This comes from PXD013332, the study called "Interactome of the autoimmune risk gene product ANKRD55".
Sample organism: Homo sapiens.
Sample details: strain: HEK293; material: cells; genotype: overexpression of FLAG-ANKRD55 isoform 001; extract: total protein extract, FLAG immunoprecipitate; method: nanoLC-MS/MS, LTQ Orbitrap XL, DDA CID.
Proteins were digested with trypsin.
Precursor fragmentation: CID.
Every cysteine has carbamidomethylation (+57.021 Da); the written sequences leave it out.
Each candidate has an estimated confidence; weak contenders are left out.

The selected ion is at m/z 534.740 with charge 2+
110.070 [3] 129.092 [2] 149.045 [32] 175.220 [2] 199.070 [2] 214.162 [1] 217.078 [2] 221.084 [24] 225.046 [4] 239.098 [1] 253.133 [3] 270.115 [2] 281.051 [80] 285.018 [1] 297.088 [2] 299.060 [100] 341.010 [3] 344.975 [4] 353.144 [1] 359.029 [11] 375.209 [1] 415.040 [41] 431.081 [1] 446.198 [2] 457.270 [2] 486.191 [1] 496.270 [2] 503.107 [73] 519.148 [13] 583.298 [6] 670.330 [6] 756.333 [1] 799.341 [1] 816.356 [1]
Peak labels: y2 +PH (253.13); y4 +SR (496.27); y5 +S (583.30); y6 +S (670.33); b3 +[Gln->pyro-Glu]-QAS (270.12); b5 +ES (486.19); b8 +SSR (816.36); b8-NH3 (799.34); Imm-H (110.07)
Possible peptides:
#1 [Gln->pyro-Glu]-QASESSSRPH | high
Formula: C42H65N15O18
Theoretical neutral mass: 1067.4632 Da
Intensity explained: 6%
Backbone bonds with an ion: 5 of 9
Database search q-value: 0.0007
Protein match: Uridine-cytidine kinase 2 (UCK2, Q9BZX2)
Species: Homo sapiens
Observed mass: 1067.465 Da
Residues the ladder does not order: Q1-S3, S7-R8, P9-H10